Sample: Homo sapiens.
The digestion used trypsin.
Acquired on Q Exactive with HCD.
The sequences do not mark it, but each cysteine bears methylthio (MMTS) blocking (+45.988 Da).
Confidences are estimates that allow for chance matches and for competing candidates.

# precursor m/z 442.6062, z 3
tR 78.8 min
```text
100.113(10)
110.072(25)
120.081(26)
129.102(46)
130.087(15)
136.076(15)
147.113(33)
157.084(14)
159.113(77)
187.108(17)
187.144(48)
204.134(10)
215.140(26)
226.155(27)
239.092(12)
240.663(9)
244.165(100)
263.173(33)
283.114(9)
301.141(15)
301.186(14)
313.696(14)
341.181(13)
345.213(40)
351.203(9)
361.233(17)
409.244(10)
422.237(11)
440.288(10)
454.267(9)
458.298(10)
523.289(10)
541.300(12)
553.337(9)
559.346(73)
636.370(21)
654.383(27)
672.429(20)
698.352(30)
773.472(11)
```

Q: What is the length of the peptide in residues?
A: It contains 12 residues.

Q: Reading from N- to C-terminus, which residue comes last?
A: K (lysine).

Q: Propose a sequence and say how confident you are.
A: PKDVLTITLTPK, probability 0.99

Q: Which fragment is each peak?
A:
* 147.113 = y1
* 244.165 = y2
* 345.213 = y3
* 458.298 = y4
* 559.346 = y5
* 672.429 = y6
* 773.472 = y7
* 226.155 = b2
* 341.181 = b3
* 553.337 = b5
* 654.383 = b6
* 129.102 = y1-H2O
* 130.087 = y1-NH3
* 440.288 = y4-H2O
* 422.237 = b4-H2O
* 636.370 = b6-H2O
* 187.144 = LT-CO internal
* 215.140 = LT internal